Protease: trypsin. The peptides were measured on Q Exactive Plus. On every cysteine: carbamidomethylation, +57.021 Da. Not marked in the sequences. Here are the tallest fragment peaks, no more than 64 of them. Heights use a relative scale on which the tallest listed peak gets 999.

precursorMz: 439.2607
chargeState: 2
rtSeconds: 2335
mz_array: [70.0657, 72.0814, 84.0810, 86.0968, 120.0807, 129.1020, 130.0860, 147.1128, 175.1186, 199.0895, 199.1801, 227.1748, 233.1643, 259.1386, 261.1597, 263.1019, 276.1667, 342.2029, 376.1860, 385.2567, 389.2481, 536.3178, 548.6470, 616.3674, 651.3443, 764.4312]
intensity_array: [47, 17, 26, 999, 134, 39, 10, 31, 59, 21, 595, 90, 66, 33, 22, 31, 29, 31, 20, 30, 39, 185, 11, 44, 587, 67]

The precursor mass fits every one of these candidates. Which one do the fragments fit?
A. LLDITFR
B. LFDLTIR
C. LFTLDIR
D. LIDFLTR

Answer: D
A count of matched b and y ions gives 6 for A, 5 for B, 3 for C and 8 for D.

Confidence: 99%
Peak labels:
| m/z | ion |
|---|---|
| 175.1186 | y1 |
| 276.1667 | y2 |
| 389.2481 | y3 |
| 536.3178 | y4 |
| 651.3443 | y5 |
| 764.4312 | y6 |
| 227.1748 | b2 |
| 342.2029 | b3 |
| 259.1386 | y2-NH3 |
| 199.1801 | a2 |
| 233.1643 | int FL-CO |
| 261.1597 | int FL |
| 263.1019 | int DF |
| 376.1860 | int IDF |
| 86.0968 | L/I immonium |
| 120.0807 | F immonium |